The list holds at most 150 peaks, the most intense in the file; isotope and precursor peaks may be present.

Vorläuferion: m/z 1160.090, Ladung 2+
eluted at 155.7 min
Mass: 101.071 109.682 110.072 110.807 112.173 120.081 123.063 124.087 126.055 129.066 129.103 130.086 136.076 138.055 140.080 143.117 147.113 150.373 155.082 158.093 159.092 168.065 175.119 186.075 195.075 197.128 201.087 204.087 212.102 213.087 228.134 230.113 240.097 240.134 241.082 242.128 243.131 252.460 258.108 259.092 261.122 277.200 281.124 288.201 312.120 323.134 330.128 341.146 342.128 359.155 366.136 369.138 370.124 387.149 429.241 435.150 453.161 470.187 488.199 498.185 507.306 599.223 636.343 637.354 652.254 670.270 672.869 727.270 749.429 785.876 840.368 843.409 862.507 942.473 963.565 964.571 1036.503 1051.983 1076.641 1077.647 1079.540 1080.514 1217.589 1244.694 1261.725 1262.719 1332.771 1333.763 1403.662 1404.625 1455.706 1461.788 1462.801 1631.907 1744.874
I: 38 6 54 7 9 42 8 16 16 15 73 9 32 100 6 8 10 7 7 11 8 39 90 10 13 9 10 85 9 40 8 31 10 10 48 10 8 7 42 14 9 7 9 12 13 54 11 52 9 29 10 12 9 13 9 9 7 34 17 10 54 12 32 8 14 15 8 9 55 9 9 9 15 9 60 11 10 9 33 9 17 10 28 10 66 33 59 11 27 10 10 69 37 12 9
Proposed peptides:
  ETQEEAGIEAGQLTIIEGFKR (confidence 90%)
Monoisotopic mass: 2318.1754 Da | Explained intensity: 56% | Cleavages seen: 13 of 20
Marked peaks: 101.07 (imm Q), 120.08 (imm F), 129.07 (int(AG)), 158.09 (y1-NH3), 175.12 (y1), 201.09 (int(EA)), 212.10 (int(TQ-H2O)), 213.09 (b2-H2O), 230.11 (int(TQ)), 240.10 (int(QE-H2O)), 241.08 (int(EE-H2O)), 258.11 (int(QE)), 259.09 (int(EE)), 312.12 (int(EEA-H2O)), 330.13 (int(EEA)), 341.15 (b3-H2O), 342.13 (b3-NH3), 359.16 (b3), 369.14 (int(QEE-H2O)), 387.15 (int(QEE)), 470.19 (b4-H2O), 488.20 (b4), 507.31 (y4), 599.22 (b5-H2O), 636.34 (y5), 670.27 (b6-H2O), 749.43 (y6), 840.37 (b8-H2O), 862.51 (y7), 963.57 (y8), 964.57 (y8 M+1), 1076.64 (y9), 1077.65 (y9 M+1), 1244.69 (y11-NH3), 1261.73 (y11), 1262.72 (y11 M+1), 1332.77 (y12), 1461.79 (y13), 1462.80 (y13 M+1), 1631.91 (y15)

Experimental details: Species: Homo sapiens. Sample details: material: primary fibroblasts; treatment: interleukin 1-beta; extract: cytoplasmic fraction; method: Q Exactive, data-dependent, label-free. Digestion: trypsin. The data were collected using HCD fragmentation.